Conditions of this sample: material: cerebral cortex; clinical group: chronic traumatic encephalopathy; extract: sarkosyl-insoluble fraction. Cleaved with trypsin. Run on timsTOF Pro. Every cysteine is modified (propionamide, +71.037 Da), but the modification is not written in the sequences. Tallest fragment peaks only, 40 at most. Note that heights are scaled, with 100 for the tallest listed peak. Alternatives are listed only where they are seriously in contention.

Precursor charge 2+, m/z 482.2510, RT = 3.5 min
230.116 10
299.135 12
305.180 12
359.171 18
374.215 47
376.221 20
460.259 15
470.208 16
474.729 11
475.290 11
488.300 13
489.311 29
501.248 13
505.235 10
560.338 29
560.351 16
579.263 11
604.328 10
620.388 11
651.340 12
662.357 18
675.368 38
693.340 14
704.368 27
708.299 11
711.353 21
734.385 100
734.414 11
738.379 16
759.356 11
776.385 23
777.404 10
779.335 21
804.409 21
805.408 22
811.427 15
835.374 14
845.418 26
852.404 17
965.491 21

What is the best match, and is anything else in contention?
TQCALAASK
Reliability: 99%

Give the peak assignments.
y7 = 734.39; y5 = 489.31; y6 = 560.34; y8-NH3 = 845.42; y4 = 376.22; y3 = 305.18; b2 = 230.12

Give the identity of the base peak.
m/z 734.385 = y7; the last 7 residues (CALAASK), charge 1+.